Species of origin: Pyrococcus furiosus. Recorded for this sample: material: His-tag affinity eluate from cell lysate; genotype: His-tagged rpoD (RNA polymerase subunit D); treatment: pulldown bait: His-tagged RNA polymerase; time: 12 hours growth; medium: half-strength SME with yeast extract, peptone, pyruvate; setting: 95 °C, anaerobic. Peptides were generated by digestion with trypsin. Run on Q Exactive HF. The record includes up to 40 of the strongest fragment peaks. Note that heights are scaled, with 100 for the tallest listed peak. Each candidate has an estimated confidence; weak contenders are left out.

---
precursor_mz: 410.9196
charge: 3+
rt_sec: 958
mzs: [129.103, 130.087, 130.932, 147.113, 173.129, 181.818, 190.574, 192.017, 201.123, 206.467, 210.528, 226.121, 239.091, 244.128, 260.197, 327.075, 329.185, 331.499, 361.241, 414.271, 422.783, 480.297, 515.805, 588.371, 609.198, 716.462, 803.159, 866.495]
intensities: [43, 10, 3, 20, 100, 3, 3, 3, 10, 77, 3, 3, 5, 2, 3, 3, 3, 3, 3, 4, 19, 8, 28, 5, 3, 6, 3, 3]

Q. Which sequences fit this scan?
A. SLADKKQVTIK - confident, 99%

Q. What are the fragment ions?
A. 129.103 [y1-H2O], 130.087 [y1-NH3], 147.113 [y1], 173.129 [a2], 201.123 [b2], 244.128 [internal DK], 260.197 [y2], 361.241 [y3], 414.271 [y7-NH3++], 422.783 [y7++], 480.297 [y8++], 588.371 [y5], 716.462 [y6]

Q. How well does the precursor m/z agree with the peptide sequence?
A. Computed m/z 410.9187, giving +2.1 ppm error.

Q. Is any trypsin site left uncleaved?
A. 2 skipped, after K5 and K6.